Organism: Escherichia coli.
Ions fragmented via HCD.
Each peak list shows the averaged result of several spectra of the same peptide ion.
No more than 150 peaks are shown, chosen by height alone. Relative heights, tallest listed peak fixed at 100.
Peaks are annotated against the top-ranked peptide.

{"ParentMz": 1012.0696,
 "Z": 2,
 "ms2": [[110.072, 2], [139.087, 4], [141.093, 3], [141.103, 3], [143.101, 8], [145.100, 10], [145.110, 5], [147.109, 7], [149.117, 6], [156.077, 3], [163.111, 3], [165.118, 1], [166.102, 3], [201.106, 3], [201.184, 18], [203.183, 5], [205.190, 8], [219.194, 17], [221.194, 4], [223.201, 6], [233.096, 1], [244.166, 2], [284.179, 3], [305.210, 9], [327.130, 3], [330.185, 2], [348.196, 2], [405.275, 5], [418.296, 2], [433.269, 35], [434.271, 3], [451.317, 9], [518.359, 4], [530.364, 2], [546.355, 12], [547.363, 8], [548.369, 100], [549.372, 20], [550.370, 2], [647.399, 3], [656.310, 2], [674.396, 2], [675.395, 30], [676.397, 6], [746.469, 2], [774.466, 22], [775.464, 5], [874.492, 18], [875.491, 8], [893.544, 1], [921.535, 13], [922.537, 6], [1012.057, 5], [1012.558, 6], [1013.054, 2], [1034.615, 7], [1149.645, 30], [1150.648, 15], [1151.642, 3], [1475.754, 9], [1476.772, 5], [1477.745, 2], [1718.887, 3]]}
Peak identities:
451.317,y1+
548.369,y2+
874.492,y5+
433.269,b1+
546.355,b2+
675.395,b3+
774.466,b4+
921.535,b5+
1034.615,b6+
1149.645,b7+
1475.754,b10+
530.364,y2-H2O+
405.275,a1+
518.359,a2+
647.399,a3+
746.469,a4+
893.544,a5+
1012.057,prec++
327.130,int DPN
305.210,intact tag
434.271,b1+ 13C
547.363,b2+ 13C
549.372,y2+ 13C
550.370,y2+ 13C2
676.397,b3+ 13C
775.464,b4+ 13C
875.491,y5+ 13C
922.537,b5+ 13C
1012.558,prec++ 13C
1013.054,prec++ 13C2
1150.648,b7+ 13C
1151.642,b7+ 13C2
1476.772,b10+ 13C
Candidate: [iTRAQ8plex]-QLEVFLDPNDPK[iTRAQ8plex]
Confidence in the match: very high
Alternatives: none found
Theoretical neutral mass: 2022.1247 Da; Matched intensity: 74%; Bonds covered: 9 of 11